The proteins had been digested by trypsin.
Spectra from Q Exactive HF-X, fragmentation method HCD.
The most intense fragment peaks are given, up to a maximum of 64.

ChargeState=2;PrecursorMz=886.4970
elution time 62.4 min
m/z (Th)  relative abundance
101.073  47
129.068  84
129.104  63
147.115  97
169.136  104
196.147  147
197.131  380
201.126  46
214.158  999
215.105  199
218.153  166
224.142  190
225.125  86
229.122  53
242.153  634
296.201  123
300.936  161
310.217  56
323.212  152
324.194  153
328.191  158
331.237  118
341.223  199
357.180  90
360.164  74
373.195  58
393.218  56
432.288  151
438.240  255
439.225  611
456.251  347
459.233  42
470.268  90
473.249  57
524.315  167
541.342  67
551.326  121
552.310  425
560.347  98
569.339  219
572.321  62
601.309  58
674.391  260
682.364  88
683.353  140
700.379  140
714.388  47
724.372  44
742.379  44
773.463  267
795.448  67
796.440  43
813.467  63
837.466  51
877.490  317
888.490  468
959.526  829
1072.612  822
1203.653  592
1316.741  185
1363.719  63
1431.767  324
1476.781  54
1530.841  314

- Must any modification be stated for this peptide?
  Modifications to report: none.

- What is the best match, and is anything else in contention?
  QIVDLMLADVNQTLAK
ID confidence: 99%
Other candidates: none close

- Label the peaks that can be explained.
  {"y1": 147.115, "y2": 218.153, "y3": 331.237, "y4": 432.288, "y5": 560.347, "y6": 674.391, "y7": 773.463, "y8": 888.490, "y9": 959.526, "y10": 1072.612, "y11": 1203.653, "y12": 1316.741, "y13": 1431.767, "y14": 1530.841, "b2": 242.153, "b3": 341.223, "b4": 456.251, "b5": 569.339, "b6": 700.379, "b7": 813.467, "y1-H2O": 129.104, "y2-NH3": 201.126, "b2-H2O": 224.142, "b2-NH3": 225.125, "b3-H2O": 323.212, "b3-NH3": 324.194, "b4-H2O": 438.240, "b4-NH3": 439.225, "b5-H2O": 551.326, "b5-NH3": 552.310, "b6-H2O": 682.364, "b6-NH3": 683.353, "b7-H2O": 795.448, "b7-NH3": 796.440, "a1": 101.073, "a2": 214.158, "a5": 541.342, "parent-H2O++": 877.490, "int(VD)": 215.105, "int(DL)": 229.122, "int(IVD)": 328.191, "int(DLM)": 360.164, "int(VDLM)": 459.233, "int(DLML)": 473.249}

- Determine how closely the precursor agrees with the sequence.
  The m/z calculates to 886.4848, so the error is +13.8 ppm.

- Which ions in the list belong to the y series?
  y1, y2, y3, y4, y5, y6, y7, y8, y9, y10, y11, y12, y13 and y14.